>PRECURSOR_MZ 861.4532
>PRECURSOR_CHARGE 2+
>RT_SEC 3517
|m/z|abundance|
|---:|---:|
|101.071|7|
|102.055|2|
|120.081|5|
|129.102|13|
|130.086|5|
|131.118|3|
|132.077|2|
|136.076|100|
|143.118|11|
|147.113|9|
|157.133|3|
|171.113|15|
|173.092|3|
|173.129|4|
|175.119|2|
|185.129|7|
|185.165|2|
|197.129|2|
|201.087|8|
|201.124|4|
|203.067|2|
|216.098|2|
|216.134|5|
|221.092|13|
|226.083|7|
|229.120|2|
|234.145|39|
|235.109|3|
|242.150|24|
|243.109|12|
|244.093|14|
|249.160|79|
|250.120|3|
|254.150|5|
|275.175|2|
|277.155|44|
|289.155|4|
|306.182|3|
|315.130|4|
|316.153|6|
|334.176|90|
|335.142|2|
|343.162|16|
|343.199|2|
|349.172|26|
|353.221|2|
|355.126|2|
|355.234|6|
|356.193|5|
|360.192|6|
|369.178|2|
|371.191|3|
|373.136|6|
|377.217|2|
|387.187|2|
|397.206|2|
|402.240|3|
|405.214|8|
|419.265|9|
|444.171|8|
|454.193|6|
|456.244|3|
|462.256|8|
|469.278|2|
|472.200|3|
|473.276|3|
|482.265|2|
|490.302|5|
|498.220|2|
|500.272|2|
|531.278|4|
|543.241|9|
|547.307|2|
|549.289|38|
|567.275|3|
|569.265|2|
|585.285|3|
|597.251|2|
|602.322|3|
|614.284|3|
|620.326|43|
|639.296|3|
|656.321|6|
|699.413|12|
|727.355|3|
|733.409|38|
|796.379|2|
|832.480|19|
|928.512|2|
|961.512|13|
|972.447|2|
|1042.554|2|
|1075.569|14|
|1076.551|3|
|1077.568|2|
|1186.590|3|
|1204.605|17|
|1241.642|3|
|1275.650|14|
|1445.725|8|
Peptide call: LYGLAENEVLASIDSK - confident
Mods: none; Elemental formula: C76H124N18O27; Calculated monoisotopic mass: 1720.8883 Da; Explained intensity: 81%; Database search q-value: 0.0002; Protein: Family 1 extracellular solute-binding protein (TPE_2451, S5ZWW4); Position in protein: 101-116; Neutral mass: 1720.892 Da; Order not shown by the fragments: L1-Y2
Peak labels: 136.076 is imm. Y | 334.176 is b3 | 249.160 is a2 | 277.155 is b2 | 620.326 is y6 | 234.145 is y2 | 549.289 is y5 | 733.409 is y7 | 349.172 is y3 | 242.150 is int(GLA) | 832.480 is y8 | 1204.605 is y11 | 343.162 is int(NEV) | 171.113 is int(GL) | 244.093 is int(EN) | 1075.569 is y10 | 1275.650 is y12 | 221.092 is int(YG) | 129.102 is y1-H2O | 961.512 is y9 | 143.118 is int(GL-CO) | 147.113 is y1 | 405.214 is int(YGLA) | 201.087 is int(AE) | 444.171 is int(AENE) | 462.256 is y4 | 226.083 is int(EN-H2O) | 185.129 is int(LA) | 373.136 is int(ENE) | 316.153 is int(SID) | 130.086 is y1-NH3 | 216.134 is y2-H2O | 315.130 is int(AEN) | 201.124 is int(SI) | 173.129 is int(SI-CO) | 531.278 is y5-H2O | 306.182 is a3 | 173.092 is int(AE-CO) | 1186.590 is y11-H2O | 456.244 is int(NEVL) | 157.133 is int(LA-CO) | 371.191 is int(GLAE) | 472.200 is int(ENEV) | 387.187 is int(ASID) | 102.055 is imm. E | 355.126 is int(ENE-H2O) | 203.067 is int(DS) | 216.098 is int(EN-CO) | 229.120 is int(EV)

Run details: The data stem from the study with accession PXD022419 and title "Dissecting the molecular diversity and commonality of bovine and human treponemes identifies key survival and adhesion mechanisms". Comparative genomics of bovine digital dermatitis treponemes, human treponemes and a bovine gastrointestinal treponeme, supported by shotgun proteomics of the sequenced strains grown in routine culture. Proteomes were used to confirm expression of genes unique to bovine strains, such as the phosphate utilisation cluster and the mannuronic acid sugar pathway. Sample details: organism: Treponema pedis; material: cell pellet. The peptides result from digestion with trypsin. Data acquired on Q Exactive.